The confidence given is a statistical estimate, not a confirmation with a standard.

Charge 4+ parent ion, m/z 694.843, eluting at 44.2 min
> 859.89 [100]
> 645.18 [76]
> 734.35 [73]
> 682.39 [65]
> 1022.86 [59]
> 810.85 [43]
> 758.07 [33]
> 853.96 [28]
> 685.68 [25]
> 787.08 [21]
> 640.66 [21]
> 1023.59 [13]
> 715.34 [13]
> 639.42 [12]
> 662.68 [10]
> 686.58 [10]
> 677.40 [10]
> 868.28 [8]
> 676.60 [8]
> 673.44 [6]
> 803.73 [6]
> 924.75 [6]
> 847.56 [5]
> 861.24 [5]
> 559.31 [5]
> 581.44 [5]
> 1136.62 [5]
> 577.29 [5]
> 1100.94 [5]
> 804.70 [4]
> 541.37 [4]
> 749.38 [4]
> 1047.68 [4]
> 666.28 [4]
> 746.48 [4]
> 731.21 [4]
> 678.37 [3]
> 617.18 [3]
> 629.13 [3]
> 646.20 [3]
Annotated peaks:
- y(18)³⁺, 682.39
- y(20)³⁺ +GV, 734.35
- y(21)³⁺ +A, 758.07
- y(22)³⁺ +S, 787.08
- y(23)³⁺ +A, 810.85
- b(6), 577.29
- b(6)-H2O, 559.31
- y(18)²⁺ or b(20)²⁺, 1022.86
Candidates, best first:
#1 SIM[Oxidation]ASAGVPVIEGYHGEDQSNETLKK | probable
Mods: oxidation on M3 | Chemical formula: C118H190N32O43S | Explained intensity: 42% | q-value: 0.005 | Order not shown by the fragments: S1-M3, G7-V8, P9-K26

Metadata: Taxonomy: Magallana gigas. Recorded for this sample: material: gill mitochondria. Enzymatic digestion was performed using trypsin. The method of fragmentation was CID. Low-resolution MS/MS; allow 0.5 m/z on fragment masses.